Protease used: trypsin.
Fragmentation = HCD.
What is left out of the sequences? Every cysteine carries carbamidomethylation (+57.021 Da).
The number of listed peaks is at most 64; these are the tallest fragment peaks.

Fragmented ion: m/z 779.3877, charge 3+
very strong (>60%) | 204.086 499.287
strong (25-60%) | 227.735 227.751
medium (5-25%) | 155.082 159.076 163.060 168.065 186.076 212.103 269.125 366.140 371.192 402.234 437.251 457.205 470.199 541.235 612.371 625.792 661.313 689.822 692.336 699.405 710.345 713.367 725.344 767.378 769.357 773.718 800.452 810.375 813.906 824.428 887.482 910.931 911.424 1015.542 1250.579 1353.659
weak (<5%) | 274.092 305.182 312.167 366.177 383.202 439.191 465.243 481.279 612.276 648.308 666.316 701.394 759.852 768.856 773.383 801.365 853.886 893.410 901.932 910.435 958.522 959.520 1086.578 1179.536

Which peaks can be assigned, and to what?
155.082 (int PG); 159.076 (b2); 212.103 (int PGG); 269.125 (int GGPG); 305.182 (y3); 366.177 (int PGGPG); 402.234 (y4); 439.191 (b6-18); 457.205 (b6); 465.243 (int PGGPGV); 481.279 (y5-18); 499.287 (y5); 612.371 (y6); 692.336 (b9-18); 699.405 (y7); 710.345 (b9); 713.367 (y17^2); 767.378 (b10); 773.383 (precursor-18^3); 773.718 (precursor-17^3); 800.452 (y8); 813.906 (y20^2); 887.482 (y9); 893.410 (b12-18); 911.424 (b12); 958.522 (y10); 959.520 (y10 M+1); 1015.542 (y11); 1086.578 (y12); 1179.536 (b16); 1250.579 (b17)

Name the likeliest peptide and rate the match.
#1 TGSPGGPGVGGSPGGGAAGASTSLPPSAK (0.99)

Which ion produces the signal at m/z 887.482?
The peak at m/z 887.482 comes from y9, that is, the last 9 residues (STSLPPSAK), charge 1+.

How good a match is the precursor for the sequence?
Referenced to the computed m/z of 779.3874, the error is +0.4 ppm.